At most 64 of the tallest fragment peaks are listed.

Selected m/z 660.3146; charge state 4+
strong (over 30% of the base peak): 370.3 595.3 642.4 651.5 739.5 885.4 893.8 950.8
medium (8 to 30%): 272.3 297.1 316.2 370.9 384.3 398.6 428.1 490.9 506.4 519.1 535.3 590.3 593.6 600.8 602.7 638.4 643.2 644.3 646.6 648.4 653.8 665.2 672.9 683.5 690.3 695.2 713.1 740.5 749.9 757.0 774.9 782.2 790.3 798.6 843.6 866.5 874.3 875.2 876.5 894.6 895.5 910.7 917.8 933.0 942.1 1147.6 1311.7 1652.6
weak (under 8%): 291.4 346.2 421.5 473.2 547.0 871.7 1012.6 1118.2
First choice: NC[Carbamidomethyl]AT[Phospho]VLFLDNVDC[Carbamidomethyl]PVTPLVGTPR, probability 0.90
Elemental formula: C111H181N30O38PS2 | Intensity explained: 29% | Cleavages seen: 6 of 22 | Order taken from the database: N1-A3, T4-V11, D12-C13, P14-T16, L18-T21, P22-R23
Fragment matches:
739.5	y7
370.3	y7(2+) or b6(2+)
642.4	y6
950.8	y17(2+) or b16(2+)
740.5	y7 13C
672.9	b12-H3PO4(2+)
519.1	y10(2+)
713.1	b12-H2O(2+)
272.3	y2
1311.7	y12
643.2	y6 13C
346.2	b3

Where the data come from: The study asks which phosphorylation events depend on the kinase TAR1 in Chlamydomonas reinhardtii under photoautotrophic nitrogen-deficient conditions with air containing 5% CO2. Wild type, the tar1-1 mutant and a third line (C1, probably a complemented line) were sampled at 0, 0.5 and 6 h, with four replicates each, for phosphoproteomics. Phosphopeptide-enriched digests of Chlamydomonas cells analysed by LC-MS/MS on an LTQ Orbitrap. Recorded for this sample: organism: Chlamydomonas reinhardtii; material: cells; medium: photoautotrophic, nitrogen-deficient, air with 5% CO2. Protease: trypsin. The instrument used was LTQ Orbitrap. The fragment scans are low resolution (about ±0.5 m/z).